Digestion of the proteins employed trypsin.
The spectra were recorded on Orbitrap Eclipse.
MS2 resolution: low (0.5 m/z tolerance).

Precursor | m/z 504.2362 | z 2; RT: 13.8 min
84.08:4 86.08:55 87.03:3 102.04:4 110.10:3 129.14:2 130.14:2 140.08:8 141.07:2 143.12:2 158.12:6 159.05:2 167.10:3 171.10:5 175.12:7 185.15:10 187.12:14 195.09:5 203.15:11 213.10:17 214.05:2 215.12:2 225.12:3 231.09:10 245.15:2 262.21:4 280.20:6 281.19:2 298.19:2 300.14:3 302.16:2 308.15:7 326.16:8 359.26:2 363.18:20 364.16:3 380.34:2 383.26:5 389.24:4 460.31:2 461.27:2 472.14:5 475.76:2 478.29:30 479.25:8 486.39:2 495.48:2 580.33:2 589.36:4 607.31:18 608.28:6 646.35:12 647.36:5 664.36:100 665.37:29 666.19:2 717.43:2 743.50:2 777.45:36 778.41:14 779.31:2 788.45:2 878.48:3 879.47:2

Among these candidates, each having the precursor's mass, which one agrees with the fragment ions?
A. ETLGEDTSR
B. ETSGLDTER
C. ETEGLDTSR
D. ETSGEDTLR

A, that is, ETLGEDTSR.

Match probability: 99%
Peak labels:
* 664.36 = y6
* 86.08 = Imm-L/I
* 777.45 = y7
* 478.29 = y4
* 665.37 = y6 13C
* 363.18 = y3
* 607.31 = y5
* 213.10 = b2-H2O
* 778.41 = y7 13C
* 646.35 = y6-H2O
* 203.15 = a2
* 231.09 = b2
* 479.25 = y4 13C
* 326.16 = b3-H2O
* 175.12 = y1
* 608.28 = y5 13C
* 158.12 = y1-NH3
* 383.26 = b4-H2O
* 262.21 = y2
* 102.04 = a1
* 389.24 = y7++
* 589.36 = y5-H2O
* 878.48 = y8
* 364.16 = y3 13C
* 461.27 = y4-NH3
* 245.15 = y2-NH3
* 879.47 = y8 13C